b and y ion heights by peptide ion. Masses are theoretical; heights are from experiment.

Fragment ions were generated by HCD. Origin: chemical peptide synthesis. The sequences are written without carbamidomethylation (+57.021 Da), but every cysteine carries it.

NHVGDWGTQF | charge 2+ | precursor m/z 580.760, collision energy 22
166.086:979 [y1] 252.109:190 [b2] 294.145:649 [y2] 351.178:140 [b3]
383.667:100 [b7++] 395.193:120 [y3] 434.191:619 [b8++] 452.214:60 [y4]
498.220:500 [b9++] 523.226:330 [b5] 638.293:80 [y5] 709.305:539 [b6]
766.327:959 [b7] 867.374:999 [b8] 909.410:50 [y8] 995.433:959 [b9]

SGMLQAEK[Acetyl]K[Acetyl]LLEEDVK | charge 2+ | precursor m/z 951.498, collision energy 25
147.113:120 [y1] 246.181:190 [y2] 276.101:500 [b3] 361.208:200 [y3]
389.185:310 [b4] 490.251:310 [y4] 517.244:230 [b5] 588.281:200 [b6]
593.340:10 [y9++] 619.293:569 [y5] 657.861:10 [y10++] 693.380:10 [y11++]
706.876:10 [b12++] 717.324:130 [b7] 732.377:440 [y6] 757.409:210 [y12++]
813.951:310 [y13++] 828.911:20 [b14++] 845.461:440 [y7] 879.471:40 [y14++]
887.429:200 [b8] 1015.567:440 [y8] 1057.535:260 [b9] 1170.619:280 [b10]
1185.672:400 [y9] 1283.703:210 [b11] 1314.715:549 [y10] 1385.752:999 [y11]
1412.745:100 [b12] 1513.811:360 [y12] 1541.788:40 [b13] 1626.895:40 [y13]
1656.815:40 [b14] 1755.883:30 [b15]

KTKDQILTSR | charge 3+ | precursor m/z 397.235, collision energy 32
175.119:260 [y1] 230.150:90 [b2] 237.140:20 [b4++] 238.645:10 [y4++]
262.151:130 [y2] 358.245:20 [b3] 363.199:819 [y3] 473.272:40 [b4]
476.283:999 [y4] 480.777:120 [y8++] 531.301:70 [y9++] 589.367:160 [y5]
601.330:80 [b5] 714.414:50 [b6] 717.425:90 [y6] 832.452:200 [y7]

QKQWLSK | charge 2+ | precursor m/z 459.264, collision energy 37
147.113:599 [y1] 234.145:999 [y2] 257.161:80 [b2] 347.229:300 [y3]
385.219:70 [b3] 533.308:250 [y4] 661.367:130 [y5] 771.415:50 [b6]
789.462:50 [y6]

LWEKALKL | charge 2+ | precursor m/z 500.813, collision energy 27
132.102:529 [y1] 260.197:230 [y2] 300.171:509 [b2] 435.266:280 [b7++]
444.271:789 [y7++] 572.413:210 [y5] 628.345:170 [b5] 701.456:999 [y6]
741.429:260 [b6] 887.535:549 [y7]

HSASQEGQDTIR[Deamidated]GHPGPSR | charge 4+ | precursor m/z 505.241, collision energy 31
175.119:60 [y1] 225.098:180 [b2] 256.117:60 [b5++] 257.143:180 [y5++]
262.151:10 [y2] 296.135:150 [b3] 320.638:230 [b6++] 325.672:40 [y6++]
349.149:70 [b7++] 354.183:180 [y7++] 359.204:80 [y3] 360.197:10 [y10+++]
383.167:300 [b4] 416.225:100 [y4] 432.725:200 [y8++] 489.267:190 [y9++]
503.246:60 [y14+++] 511.226:589 [b5] 513.278:999 [y5] 539.791:240 [y10++]
597.305:500 [y11++] 640.269:300 [b6] 650.337:110 [y6] 661.334:50 [y12++]
689.845:140 [y13++] 697.290:150 [b7] 707.358:549 [y7] 825.349:10 [b8]
864.443:80 [y8] 940.375:20 [b9]

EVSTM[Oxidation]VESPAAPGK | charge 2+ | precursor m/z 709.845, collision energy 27
147.113:40 [y1] 204.134:50 [y2] 229.118:90 [b2] 301.187:999 [y3]
316.150:30 [b3] 372.224:90 [y4] 417.198:20 [b4] 443.261:10 [y5]
501.750:70 [y10++] 540.314:180 [y6] 552.274:70 [y11++] 564.233:80 [b5]
595.790:40 [y12++] 627.346:190 [y7] 663.302:40 [b6] 756.389:320 [y8]
792.344:20 [b7] 855.457:260 [y9] 879.376:30 [b8] 1002.492:130 [y10]
1047.466:20 [b10] 1103.540:50 [y11] 1118.503:70 [b11] 1190.572:140 [y12]

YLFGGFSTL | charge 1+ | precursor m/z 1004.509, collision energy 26
233.150:110 [y2] 277.155:270 [b2] 320.182:140 [y3] 424.223:130 [b3]
467.250:110 [y4] 481.245:110 [b4] 524.271:110 [y5] 538.266:569 [b5]
581.293:390 [y6] 685.334:829 [b6] 728.361:999 [y7] 772.366:350 [b7]
841.445:80 [y8] 873.414:240 [b8]

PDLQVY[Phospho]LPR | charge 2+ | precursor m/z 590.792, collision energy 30
175.119:60 [y1] 213.087:929 [b2] 272.172:200 [y2] 326.171:350 [b3]
385.256:90 [y3] 428.210:30 [y6++] 454.230:310 [b4] 484.752:30 [y7++]
553.298:80 [b5] 628.285:709 [y4] 727.354:999 [y5] 796.328:50 [b6]
855.412:140 [y6] 909.412:30 [b7] 968.497:490 [y7] 1083.523:460 [y8]

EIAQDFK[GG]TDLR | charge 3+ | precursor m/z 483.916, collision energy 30
175.119:110 [y1] 243.134:50 [b2] 252.642:20 [y4++] 288.203:999 [y2]
373.711:170 [y5++] 403.230:200 [y3] 447.246:140 [y6++] 504.278:759 [y4]
504.759:110 [y7++] 557.257:10 [b5] 568.788:40 [y8++] 604.307:150 [y9++]
704.325:40 [b6] 746.416:180 [y5] 893.484:100 [y6] 1008.511:250 [y7]

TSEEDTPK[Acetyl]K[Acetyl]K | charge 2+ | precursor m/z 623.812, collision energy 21
147.113:160 [y1] 189.087:260 [b2] 317.218:110 [y2] 318.130:160 [b3]
447.172:250 [b4] 465.251:30 [y7++] 487.324:40 [y3] 529.772:500 [y8++]
562.199:260 [b5] 573.288:200 [y9++] 584.377:999 [y4] 663.247:300 [b6]
685.424:390 [y5] 800.451:529 [y6] 929.494:460 [y7] 1058.536:300 [y8]
1100.511:110 [b9] 1145.568:20 [y9]

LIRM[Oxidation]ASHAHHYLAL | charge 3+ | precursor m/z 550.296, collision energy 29
132.102:230 [y1] 203.139:260 [y2] 316.223:30 [y3] 413.224:50 [b7++]
448.742:30 [b8++] 481.254:20 [y8++] 517.272:190 [b9++] 585.801:999 [b10++]
616.345:20 [y5] 667.333:639 [b11++] 688.381:20 [b6] 723.875:390 [b12++]
753.404:10 [y6] 759.393:300 [b13++] 768.399:40 [y13++] 824.441:20 [y7]
825.440:20 [b7] 896.477:40 [b8] 1033.536:50 [b9]

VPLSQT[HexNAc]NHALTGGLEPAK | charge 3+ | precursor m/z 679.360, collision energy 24
147.113:170 [y1] 197.128:193 [b2] 315.203:999 [y3] 444.245:57 [y4]
540.770:261 [b8++] 576.288:579 [b9++] 614.351:57 [y6] 632.830:295 [b10++]
671.372:386 [y7] 683.354:148 [b11++] 772.420:738 [y8] 861.439:68 [b15++]
863.934:91 [y15++] 885.504:590 [y9] 920.476:534 [y16++] 956.541:272 [y10]
969.002:170 [y17++] 1093.600:57 [y11]